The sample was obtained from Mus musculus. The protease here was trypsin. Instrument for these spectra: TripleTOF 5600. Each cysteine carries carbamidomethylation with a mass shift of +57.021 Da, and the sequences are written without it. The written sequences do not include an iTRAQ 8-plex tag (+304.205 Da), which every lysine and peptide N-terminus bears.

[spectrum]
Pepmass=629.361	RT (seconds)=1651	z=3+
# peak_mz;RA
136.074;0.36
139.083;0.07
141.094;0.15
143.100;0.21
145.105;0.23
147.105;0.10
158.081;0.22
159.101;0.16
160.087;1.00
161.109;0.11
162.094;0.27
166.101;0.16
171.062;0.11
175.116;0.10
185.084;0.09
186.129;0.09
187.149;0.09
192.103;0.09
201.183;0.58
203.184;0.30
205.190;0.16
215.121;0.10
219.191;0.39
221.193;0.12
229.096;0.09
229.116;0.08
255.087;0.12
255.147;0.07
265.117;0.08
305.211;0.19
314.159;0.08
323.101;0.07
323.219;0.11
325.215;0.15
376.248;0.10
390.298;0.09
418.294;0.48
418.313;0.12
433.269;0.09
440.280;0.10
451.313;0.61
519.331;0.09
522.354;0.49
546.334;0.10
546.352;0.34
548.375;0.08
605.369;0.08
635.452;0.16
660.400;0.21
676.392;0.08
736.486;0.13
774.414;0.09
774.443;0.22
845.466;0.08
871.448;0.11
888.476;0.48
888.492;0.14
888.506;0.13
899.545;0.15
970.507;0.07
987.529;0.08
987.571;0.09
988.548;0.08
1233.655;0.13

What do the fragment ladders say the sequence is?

For the precursor at m/z 629.361 in charge state 3+, the neutral mass is 1885.061 Da.

With water plus a proton (19.018) as the starting point, the y ladder from the C-terminus reads:
y1 451.313: +432.295 = K(+304.21)
y2 522.354: +71.041 = A
y4 736.486: +214.132 = a mass that would fit L/I + T
y5 899.545: +163.059 = Y
Spacing between the final y ion and MH+: 986.52 = unidentified residues

b ions, from the N-terminus, starting at a proton (1.007):
b1 418.294: +417.287 = L/I with the terminal +304.21
b2 546.352: +128.058 = Q
b3 660.400: +114.048 = N
b4 774.443: +114.043 = N
b5 888.492: +114.049 = N
b6 987.571: +99.079 = V

Result: LQNNNVY<214.132>AK, incomplete where a mass is shown. I and L are not distinguished.

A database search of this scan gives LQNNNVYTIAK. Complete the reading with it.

The gap of 214.132 is TI, calculated 214.132.
The peptide's calculated mass is 1885.088 Da.

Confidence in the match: 0.90
Annotation: immonium Y at 136.074 | intact tag at 305.211 | a1 at 390.298 | b1 at 418.294 | y1 at 451.313 | y2 at 522.354 | b2 at 546.352 | b3 at 660.400 | y4 at 736.486 | b4 at 774.443 | b5-NH3 at 871.448 | b5 at 888.492 | y5 at 899.545 | b6-NH3 at 970.507 | b6 at 987.571 | b8-H2O at 1233.655